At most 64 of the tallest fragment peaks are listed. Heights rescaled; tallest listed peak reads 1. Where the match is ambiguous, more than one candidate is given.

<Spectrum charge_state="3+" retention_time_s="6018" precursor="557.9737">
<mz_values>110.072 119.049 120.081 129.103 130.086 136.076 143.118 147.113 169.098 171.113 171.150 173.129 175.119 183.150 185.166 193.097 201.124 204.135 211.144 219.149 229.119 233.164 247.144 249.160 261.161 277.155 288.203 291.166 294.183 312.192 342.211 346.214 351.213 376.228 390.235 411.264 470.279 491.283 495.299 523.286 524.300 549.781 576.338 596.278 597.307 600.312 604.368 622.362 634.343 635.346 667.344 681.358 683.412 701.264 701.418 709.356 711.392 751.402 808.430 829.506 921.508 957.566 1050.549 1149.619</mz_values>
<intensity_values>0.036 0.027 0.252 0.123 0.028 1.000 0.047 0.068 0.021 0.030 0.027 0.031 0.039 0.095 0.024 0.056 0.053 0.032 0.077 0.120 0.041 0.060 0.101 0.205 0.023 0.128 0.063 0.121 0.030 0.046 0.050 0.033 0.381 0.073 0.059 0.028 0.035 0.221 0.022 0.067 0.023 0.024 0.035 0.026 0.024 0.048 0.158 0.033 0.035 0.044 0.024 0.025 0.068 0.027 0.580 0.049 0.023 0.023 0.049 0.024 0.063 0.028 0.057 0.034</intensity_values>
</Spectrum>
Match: YIVFVEGYPLTVSGK - 0.99
Mods: none; Calculated mass: 1670.8920 Da; Intensity explained: 83%; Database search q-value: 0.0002
Annotated peaks:
mz,ion
147.113,y1
204.135,y2
291.166,y3
390.235,y4
491.283,y5
604.368,y6
701.418,y7
351.213,y7++
921.508,y9
1050.549,y10
1149.619,y11
277.155,b2
376.228,b3
523.286,b4
622.362,b5
751.402,b6
808.430,b7
129.103,y1-H2O
130.086,y1-NH3
683.412,y7-H2O
342.211,y7-H2O++
249.160,a2
495.299,a4
173.129,TV-CO internal
183.150,PL-CO internal
201.124,TV internal
211.144,PL internal
219.149,VF-CO internal
229.119,VE internal
247.144,VF internal
294.183,PLT-H2O internal
312.192,PLT internal
346.214,VFV internal
411.264,PLTV internal
120.081,imm F
136.076,imm Y

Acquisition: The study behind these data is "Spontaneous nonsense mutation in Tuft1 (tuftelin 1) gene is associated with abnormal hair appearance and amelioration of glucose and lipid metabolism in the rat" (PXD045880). The sample under study is from Rattus norvegicus. The sample: strain: BXH6 recombinant inbred; material: liver; genotype: wild type. Proteins were digested with trypsin. Data were collected with HCD fragmentation on Orbitrap Exploris 480.